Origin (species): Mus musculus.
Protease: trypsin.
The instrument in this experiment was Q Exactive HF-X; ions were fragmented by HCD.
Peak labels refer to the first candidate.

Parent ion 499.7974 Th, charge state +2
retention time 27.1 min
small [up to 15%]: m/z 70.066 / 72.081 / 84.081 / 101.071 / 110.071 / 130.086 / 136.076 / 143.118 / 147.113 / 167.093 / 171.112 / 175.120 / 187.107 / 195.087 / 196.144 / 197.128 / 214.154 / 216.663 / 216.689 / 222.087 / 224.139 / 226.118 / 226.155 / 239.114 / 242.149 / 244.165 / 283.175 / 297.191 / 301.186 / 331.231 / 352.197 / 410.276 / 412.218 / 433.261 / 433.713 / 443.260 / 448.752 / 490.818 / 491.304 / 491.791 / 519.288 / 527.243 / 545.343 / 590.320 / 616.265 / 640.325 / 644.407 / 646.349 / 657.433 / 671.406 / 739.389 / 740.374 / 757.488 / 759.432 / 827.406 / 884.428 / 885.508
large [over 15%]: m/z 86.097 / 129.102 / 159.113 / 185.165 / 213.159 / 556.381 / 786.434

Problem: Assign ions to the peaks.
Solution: 147.113 [y1 +K], 331.231 [y3 +AL], 556.381 [y5 +PK], 671.406 [y6 +D], 786.434 [y7 +D], 885.508 [y8 +V], 443.260 [y8(2+)], 213.159 [b2 +IV], 739.389 [b7], 129.102 [y1-18], 130.086 [y1-17], 185.165 [a2], 226.155 [int(PK)], 297.191 [int(PKA)], 410.276 [int(PKAL)], 412.218 [int(DPKA)], 70.066 [Imm-P], 72.081 [Imm-V], 84.081 [Imm-K-17], 86.097 [Imm-L/I]

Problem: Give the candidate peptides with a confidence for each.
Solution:
- IVDDPKALK, probability 99%

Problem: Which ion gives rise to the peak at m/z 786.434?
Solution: The annotation at m/z 786.434 is y7, which stands for the last 7 residues (DDPKALK), charge 1+.

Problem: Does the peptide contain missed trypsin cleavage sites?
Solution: Missed cleavage count: 1; located after K6.